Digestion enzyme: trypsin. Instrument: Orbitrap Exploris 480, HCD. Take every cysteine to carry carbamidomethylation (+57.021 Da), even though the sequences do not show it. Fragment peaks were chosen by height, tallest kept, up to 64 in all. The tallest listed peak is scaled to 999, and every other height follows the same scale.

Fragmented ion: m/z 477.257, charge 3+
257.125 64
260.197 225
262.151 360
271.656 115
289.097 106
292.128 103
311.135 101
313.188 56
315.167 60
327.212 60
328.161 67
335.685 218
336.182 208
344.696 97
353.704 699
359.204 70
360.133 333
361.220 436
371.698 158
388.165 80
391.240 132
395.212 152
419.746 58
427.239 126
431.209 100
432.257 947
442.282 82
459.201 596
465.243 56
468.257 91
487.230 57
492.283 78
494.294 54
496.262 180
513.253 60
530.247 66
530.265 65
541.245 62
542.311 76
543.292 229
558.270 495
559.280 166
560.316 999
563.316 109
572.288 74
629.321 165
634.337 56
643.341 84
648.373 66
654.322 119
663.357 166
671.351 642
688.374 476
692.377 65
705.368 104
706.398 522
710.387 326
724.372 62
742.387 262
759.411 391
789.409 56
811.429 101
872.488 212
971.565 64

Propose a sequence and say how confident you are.
ACQVVLAQQAVSR
Assignment confidence: near certain

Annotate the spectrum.
257.125 internal QQ
262.151 y2
271.656 y5-H2O 2+
289.097 internal CQ
313.188 internal LAQ
328.161 internal AQQ
335.685 y6-H2O 2+
360.133 b3
361.220 y3
371.698 y7-NH3 2+
388.165 internal CQV
431.209 a4
432.257 y4
459.201 b4
487.230 internal CQVV
541.245 b5-NH3
542.311 y5-H2O
543.292 y5-NH3
558.270 b5
560.316 y5
654.322 b6-NH3
671.351 b6
688.374 y6
742.387 b7
759.411 y7
872.488 y8
971.565 y9

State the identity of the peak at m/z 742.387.
m/z 742.387: b7, the first 7 residues (ACQVVLA), charge 1+.

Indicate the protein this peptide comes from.
FHA domain-containing protein (HNV28_25060, A0A7Y4ILN4), residues 35 to 47; the same sequence is also encoded elsewhere (other genes: 1).

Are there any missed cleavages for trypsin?
Zero missed sites.